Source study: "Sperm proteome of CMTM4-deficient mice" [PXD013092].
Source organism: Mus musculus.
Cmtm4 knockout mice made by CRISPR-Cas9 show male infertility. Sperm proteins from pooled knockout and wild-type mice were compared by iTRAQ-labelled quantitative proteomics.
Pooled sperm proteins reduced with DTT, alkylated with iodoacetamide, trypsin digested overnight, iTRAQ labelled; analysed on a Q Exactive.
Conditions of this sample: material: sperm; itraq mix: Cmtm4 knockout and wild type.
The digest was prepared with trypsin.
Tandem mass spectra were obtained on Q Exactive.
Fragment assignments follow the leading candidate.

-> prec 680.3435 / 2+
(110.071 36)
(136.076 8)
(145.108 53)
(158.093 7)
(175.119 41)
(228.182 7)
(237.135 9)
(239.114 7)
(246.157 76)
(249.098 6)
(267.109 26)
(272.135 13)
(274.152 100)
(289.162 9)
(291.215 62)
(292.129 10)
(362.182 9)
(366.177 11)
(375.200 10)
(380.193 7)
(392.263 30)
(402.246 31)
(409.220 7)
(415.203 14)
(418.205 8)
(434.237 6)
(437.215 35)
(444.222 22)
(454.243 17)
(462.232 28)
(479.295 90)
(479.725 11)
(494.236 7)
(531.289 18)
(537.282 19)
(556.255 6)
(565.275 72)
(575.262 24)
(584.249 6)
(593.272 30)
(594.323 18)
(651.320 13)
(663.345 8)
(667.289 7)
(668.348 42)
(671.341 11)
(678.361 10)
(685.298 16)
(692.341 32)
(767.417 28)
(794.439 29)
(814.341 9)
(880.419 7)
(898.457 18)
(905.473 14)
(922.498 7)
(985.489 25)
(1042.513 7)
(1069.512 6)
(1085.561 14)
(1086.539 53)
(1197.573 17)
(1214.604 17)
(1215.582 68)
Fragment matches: y1 at 175.119; y2 at 289.162; y3 at 402.246; y4 at 531.289; y5 at 668.348; y6 at 767.417; y7 at 898.457; y8 at 985.489; y9 at 1086.539; b1 at 274.152; b2 at 375.200; b3 at 462.232; b4 at 593.272; b5 at 692.341; b6++ at 415.203; b7++ at 479.725; y1-NH3 at 158.093; y2-NH3 at 272.135; y5-NH3 at 651.320; y9-NH3 at 1069.512; b3-H2O at 444.222; b4-H2O at 575.262; a1 at 246.157; a3 at 434.237; a4 at 565.275; parent-H2O++ at 671.341; VH internal at 237.135; HE-CO internal at 239.114; HE-H2O internal at 249.098; HE internal at 267.109; HEL-H2O internal at 362.182; VHE internal at 366.177; HEL internal at 380.193; HELN internal at 494.236; immonium H at 110.071; cleaved tag at 145.108
Candidate sequences:
1) [iTRAQ4plex]-ETSMVHELNR	secure, 99%
Modified residues: an iTRAQ 4-plex tag on the N-terminus | Share of listed intensity explained: 62% | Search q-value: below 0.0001 | Taxon: Mus musculus | Order not shown by the fragments: none